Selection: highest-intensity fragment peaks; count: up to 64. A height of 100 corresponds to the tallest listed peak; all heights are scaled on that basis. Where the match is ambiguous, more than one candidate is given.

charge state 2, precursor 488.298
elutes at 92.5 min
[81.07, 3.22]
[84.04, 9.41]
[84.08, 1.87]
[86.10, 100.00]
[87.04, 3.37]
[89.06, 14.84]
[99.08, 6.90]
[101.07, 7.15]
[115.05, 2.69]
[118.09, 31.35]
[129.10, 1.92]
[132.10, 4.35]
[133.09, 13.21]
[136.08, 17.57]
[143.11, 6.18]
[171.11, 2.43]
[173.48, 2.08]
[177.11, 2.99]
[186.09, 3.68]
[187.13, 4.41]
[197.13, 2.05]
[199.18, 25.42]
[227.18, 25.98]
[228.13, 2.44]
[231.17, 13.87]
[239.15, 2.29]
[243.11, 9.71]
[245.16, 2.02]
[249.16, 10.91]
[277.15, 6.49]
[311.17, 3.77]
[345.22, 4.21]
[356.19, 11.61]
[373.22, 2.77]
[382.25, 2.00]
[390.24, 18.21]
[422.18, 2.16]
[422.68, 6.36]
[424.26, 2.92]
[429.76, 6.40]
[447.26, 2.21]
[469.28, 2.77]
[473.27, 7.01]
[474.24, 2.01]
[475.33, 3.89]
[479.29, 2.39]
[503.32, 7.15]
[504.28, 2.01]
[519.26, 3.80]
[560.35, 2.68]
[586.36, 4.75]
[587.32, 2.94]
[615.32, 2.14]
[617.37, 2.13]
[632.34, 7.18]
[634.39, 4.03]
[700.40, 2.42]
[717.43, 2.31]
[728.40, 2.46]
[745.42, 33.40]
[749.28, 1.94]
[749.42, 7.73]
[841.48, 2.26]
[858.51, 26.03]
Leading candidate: ILYIGGQLV, 99%
Mods: none | Formula: C47H78N10O12 | Share of listed intensity explained: 75% | Cleavages seen: 7 of 8 | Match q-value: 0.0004 | Source protein: Antigen peptide transporter 1 (TAP1, Q03518) | Protein's organism: Homo sapiens | Precursor neutral mass: 974.581 Da | Stretches of unproven order: none
Ion assignments: 86.10 [immonium L/I], 745.42 [b7], 118.09 [y1], 858.51 [b8], 227.18 [b2], 199.18 [a2], 390.24 [b3], 136.08 [immonium Y], 231.17 [y2], 356.19 [internal IGGQ], 249.16 [internal LY-CO], 243.11 [internal GGQ], 84.04 [immonium Q-NH3], 749.42 [y7], 101.07 [immonium Q], 503.32 [b4], 473.27 [y5], 277.15 [internal LY], 586.36 [y6], 475.33 [a4], 186.09 [internal GQ], 115.05 [internal GG], 560.35 [b5], 728.40 [b7-NH3], 228.13 [internal IGG], 171.11 [internal IG], 479.29 [parent-H2O²⁺], 717.43 [a7], 841.48 [b8-NH3], 447.26 [internal LYIG], 617.37 [b6]

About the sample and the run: The sample is from Homo sapiens. Sample conditions: run type: fraction series; strain: SK-N-MC expressing HLA-A*02:01; material: cells; health: Ewing sarcoma; treatment: interferon gamma; dose: 100 IU/mL; time: 24 h; extract: HLA class I peptides (bb7.2 immunoprecipitation); fraction: 7. Protease: none. The instrument was Orbitrap Fusion, and the fragmentation method was HCD.